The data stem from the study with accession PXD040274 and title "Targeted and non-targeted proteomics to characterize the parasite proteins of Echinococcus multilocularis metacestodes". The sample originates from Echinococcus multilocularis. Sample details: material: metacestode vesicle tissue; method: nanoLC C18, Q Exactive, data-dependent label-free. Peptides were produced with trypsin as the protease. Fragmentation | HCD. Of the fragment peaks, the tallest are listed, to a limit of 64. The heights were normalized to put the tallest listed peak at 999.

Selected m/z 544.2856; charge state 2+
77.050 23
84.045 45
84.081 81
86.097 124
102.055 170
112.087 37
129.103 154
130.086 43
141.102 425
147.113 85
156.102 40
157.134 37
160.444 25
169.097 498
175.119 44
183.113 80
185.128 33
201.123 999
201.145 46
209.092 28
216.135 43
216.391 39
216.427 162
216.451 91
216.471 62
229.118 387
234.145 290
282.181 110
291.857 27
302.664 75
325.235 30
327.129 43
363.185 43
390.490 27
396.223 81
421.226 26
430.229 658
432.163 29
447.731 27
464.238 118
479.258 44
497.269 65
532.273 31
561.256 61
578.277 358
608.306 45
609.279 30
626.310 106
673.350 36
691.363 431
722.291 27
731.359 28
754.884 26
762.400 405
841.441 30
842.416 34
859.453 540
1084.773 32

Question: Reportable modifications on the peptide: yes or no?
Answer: No, none to report.

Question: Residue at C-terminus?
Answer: K, that is, lysine.

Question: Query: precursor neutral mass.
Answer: 1086.557 Da = 2 × (m/z − 1.00728).

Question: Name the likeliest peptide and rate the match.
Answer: VEPAINTESK
Probability correct: 99%
Alternative assignments: none

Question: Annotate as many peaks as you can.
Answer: y1 +K at 147.113 | y2 +S at 234.145 | y3 +E at 363.185 | y4 +T at 464.238 | y5 +N at 578.277 | y6 +I at 691.363 | y7 +A at 762.400 | y8 +P at 859.453 | y8^2 at 430.229 | b2 +VE at 229.118 | y1-H2O at 129.103 | y1-NH3 at 130.086 | y2-H2O at 216.135 | y5-NH3 at 561.256 | y6-H2O at 673.350 | y8-H2O at 841.441 | y8-H2O^2 at 421.226 | a2 at 201.123 | PA-CO internal at 141.102 | AI-CO internal at 157.134 | PA internal at 169.097 | AI internal at 185.128 | PAI internal at 282.181 | PAIN internal at 396.223 | PAINT internal at 497.269 | Imm-E-H2O at 84.045 | Imm-K-NH3 at 84.081 | Imm-L/I at 86.097 | Imm-E at 102.055